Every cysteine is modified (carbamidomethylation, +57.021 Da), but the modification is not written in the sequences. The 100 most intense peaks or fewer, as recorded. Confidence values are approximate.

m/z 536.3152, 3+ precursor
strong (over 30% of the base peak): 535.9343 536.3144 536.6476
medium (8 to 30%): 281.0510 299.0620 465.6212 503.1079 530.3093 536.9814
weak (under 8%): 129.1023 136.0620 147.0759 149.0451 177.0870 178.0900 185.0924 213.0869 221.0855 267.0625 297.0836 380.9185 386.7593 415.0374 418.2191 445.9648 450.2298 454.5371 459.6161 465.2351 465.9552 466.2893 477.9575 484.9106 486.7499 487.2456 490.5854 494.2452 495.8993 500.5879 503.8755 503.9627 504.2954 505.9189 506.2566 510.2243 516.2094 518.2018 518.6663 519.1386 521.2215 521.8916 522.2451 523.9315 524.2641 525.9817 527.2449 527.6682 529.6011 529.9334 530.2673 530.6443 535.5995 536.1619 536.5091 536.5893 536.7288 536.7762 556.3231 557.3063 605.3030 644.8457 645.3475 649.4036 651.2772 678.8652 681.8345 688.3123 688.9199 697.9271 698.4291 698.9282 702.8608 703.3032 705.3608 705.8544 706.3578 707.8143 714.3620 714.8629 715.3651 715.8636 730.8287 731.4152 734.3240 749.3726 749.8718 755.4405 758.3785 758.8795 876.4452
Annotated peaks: y7++ 386.7593, y13++ 649.4036, y14++ 697.9271, y14+++ 465.6212, y15++ 755.4405, y15+++ 503.9627, b2+ 213.0869, b9++ 418.2191, y1-H2O+ 129.1023, y14-H2O++ 688.9199, a2+ 185.0924, parent-H2O+++ 530.3093, parent+++ 536.3144, y14+++ 13C 465.9552, y14+++ 13C2 466.2893, y15+++ 13C 504.2954, parent-H2O+++ 13C 530.6443, parent+++ 13C 536.6476, parent+++ 13C2 536.9814, y14++ 13C 698.4291, y14++ 13C2 698.9282
Top candidate: PDPAKSAPAPKKGSKK (confidence 90%)
PTMs: none | Precursor error: +2.2 ppm | Intensity explained: 52% | Cleavages seen: 4 of 15 | Precursor neutral mass: 1605.924 Da

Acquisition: Biological source: Homo sapiens. Sample details: strain: A375; material: melanoma cells; genotype: wild type; extract: MHC class I immunopeptides (mild acid elution); method: Orbitrap Astral, data dependent acquisition. The peptides were not produced by a protease digestion step. Fragment ions were generated by HCD.